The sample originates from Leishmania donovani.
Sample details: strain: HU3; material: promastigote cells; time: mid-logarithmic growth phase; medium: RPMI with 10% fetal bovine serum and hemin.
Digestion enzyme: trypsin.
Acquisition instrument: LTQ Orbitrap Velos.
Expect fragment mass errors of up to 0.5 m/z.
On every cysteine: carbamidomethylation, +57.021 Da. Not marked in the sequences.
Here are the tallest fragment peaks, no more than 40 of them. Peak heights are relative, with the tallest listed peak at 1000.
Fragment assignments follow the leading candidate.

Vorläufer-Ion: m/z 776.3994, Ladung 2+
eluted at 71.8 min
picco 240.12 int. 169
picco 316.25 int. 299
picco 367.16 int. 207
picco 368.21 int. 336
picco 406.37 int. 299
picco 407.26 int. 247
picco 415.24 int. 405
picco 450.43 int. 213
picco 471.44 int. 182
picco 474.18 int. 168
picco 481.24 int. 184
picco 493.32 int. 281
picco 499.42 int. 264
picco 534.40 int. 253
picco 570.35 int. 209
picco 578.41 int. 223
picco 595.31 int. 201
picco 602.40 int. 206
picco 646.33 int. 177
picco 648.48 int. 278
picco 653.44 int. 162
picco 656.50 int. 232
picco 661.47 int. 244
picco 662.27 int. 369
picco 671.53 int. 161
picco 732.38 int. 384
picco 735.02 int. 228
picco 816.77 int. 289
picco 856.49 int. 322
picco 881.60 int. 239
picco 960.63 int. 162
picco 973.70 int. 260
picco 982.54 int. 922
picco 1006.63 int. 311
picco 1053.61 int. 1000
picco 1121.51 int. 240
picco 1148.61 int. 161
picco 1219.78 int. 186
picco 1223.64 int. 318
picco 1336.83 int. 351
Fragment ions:
493.32 → y5
881.60 → y9
982.54 → y10 +T
1053.61 → y11 +A
1223.64 → y13 +GL
1336.83 → y14 +L
499.42 → b5
570.35 → b6 +A
671.53 → b7 +T
648.48 → y7-NH3
1148.61 → y12-H2O
368.21 → b4-H2O
481.24 → b5-H2O
653.44 → b7-H2O
471.44 → a5
Call: SQLGLATSEATTSTGK
Match confidence: 90%
Modified residues: none; Chemical formula: C63H110N18O27; Theoretical neutral mass: 1550.7788 Da; Mass error: +3.5 ppm